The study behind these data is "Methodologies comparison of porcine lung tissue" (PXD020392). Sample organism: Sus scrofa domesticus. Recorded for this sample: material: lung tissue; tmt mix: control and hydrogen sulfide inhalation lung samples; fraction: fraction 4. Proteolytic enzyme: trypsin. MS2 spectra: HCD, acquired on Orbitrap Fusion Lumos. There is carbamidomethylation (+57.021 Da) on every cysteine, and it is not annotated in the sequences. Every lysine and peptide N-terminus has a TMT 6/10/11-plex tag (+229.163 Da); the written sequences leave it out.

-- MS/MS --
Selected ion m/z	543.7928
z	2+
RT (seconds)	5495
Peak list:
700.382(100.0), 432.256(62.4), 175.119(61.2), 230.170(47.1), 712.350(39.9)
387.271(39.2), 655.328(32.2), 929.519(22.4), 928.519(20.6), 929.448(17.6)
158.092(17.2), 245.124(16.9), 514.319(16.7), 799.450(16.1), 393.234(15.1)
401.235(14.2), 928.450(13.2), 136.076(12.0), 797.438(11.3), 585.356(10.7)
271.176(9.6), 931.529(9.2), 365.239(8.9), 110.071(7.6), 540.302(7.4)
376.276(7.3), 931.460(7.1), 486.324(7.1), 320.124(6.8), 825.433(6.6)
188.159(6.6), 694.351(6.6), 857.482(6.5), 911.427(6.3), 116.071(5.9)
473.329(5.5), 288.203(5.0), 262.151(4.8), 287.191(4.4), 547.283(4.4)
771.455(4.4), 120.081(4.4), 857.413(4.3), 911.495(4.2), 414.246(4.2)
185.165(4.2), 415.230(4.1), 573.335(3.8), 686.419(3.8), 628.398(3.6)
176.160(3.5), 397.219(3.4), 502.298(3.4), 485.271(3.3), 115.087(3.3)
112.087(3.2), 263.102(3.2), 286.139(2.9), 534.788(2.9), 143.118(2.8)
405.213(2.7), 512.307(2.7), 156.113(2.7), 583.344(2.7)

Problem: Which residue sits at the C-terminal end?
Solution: Residue: arginine (R).

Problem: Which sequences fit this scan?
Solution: {"YFDGISR": "99%"}

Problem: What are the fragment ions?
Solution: 432.256 = y4, 175.119 = y1, 230.170 = whole tag, 712.350 = b4, 655.328 = b3, 158.092 = y1-NH3, 245.124 = y2-NH3, 393.234 = b1, 136.076 = immonium Y, 797.438 = a5, 365.239 = a1, 540.302 = b2, 320.124 = int(FDG), 825.433 = b5, 694.351 = y6, 262.151 = y2, 547.283 = y5, 120.081 = immonium F, 414.246 = y4-H2O, 415.230 = y4-NH3, 112.087 = immonium R-NH3, 286.139 = int(DGI), 534.788 = prec-H2O++, 512.307 = a2

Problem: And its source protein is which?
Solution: Fibulin-1 (FBLN1, A0A4X1VYX8), residues 505 to 511 (not unique: other genes encoding it, 12).